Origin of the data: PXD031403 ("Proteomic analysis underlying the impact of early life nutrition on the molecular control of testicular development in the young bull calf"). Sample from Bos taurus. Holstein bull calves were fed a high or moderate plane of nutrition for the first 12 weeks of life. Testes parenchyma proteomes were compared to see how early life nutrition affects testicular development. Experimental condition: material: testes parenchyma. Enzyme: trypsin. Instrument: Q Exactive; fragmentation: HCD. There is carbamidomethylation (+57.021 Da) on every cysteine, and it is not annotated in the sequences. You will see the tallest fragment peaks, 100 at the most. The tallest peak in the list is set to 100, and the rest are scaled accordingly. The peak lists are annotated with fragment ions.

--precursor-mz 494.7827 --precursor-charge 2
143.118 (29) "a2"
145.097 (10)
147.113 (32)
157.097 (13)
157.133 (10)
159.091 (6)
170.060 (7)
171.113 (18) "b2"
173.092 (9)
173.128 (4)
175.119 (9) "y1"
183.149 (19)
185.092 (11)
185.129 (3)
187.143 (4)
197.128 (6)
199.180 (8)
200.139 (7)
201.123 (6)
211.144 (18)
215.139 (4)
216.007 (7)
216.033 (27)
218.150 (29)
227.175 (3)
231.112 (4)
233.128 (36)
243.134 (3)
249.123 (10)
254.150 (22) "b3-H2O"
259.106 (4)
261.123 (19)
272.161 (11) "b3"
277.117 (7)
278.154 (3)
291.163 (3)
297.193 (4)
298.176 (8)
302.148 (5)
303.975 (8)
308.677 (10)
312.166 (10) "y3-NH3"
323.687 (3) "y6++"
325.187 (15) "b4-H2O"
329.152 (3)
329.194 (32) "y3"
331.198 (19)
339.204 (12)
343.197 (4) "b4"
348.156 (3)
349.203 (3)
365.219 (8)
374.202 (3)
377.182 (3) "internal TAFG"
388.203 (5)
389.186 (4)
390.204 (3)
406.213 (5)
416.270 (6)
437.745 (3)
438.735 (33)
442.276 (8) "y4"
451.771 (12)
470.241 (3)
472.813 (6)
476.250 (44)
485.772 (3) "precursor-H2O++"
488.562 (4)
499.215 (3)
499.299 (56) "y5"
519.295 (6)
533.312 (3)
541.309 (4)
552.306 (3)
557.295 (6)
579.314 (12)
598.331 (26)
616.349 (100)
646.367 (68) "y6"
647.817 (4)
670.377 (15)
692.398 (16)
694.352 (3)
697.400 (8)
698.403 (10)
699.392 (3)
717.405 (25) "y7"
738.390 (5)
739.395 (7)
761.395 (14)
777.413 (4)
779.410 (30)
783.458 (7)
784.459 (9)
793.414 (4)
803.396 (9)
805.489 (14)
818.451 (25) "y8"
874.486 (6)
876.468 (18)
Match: GITAFGIPGR 99%
Molecular formula: C45H73N13O12
Backbone bonds with an ion: 7 of 9
Protein's organism: Bos taurus
Order taken from the database: G1-I2, P8-G9
Likely also present: KGLEELLVGGSHLK (3+, m/z 493.96): 147.113 = y1, 541.309 = y5, 557.295 = b5, 598.331 = y6, 670.377 = b6, 697.400 = y7, 783.458 = b7